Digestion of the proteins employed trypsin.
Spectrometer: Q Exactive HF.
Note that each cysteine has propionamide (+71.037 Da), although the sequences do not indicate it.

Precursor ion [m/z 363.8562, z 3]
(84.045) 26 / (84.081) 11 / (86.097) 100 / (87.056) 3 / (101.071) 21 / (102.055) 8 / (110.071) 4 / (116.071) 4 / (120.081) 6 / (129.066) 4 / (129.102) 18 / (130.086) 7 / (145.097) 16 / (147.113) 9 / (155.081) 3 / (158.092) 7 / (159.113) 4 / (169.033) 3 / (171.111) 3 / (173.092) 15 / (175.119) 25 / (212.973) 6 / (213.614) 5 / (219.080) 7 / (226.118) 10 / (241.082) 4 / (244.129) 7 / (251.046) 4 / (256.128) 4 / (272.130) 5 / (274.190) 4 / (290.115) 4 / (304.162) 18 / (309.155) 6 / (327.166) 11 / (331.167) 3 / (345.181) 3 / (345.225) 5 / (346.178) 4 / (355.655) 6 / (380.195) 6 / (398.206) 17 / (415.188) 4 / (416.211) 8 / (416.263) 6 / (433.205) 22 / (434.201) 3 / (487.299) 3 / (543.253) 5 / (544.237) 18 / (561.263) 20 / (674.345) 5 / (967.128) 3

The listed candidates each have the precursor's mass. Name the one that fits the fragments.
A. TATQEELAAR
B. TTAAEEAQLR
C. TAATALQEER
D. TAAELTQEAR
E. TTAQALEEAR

C. b and y ions that find a matching peak: 2 for A, 4 for B, 9 for C, 3 for D and 1 for E.

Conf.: secure
Matched peaks: y1 +R (175.119) | y2 +E (304.162) | y3 +E (433.205) | y4 +Q (561.263) | y5 +L (674.345) | b2 +TA (173.092) | b3 +A (244.129) | b4 +T (345.181) | b5 +A (416.211) | y1-NH3 (158.092) | y3-H2O (415.188) | y4-H2O (543.253) | y4-NH3 (544.237) | y4-H2O++ (272.130) | b2-H2O (155.081) | b3-H2O (226.118) | b4-H2O (327.166) | b5-H2O (398.206) | a2 (145.097) | imm E-H2O (84.045) | imm L/I (86.097) | imm Q (101.071) | imm E (102.055)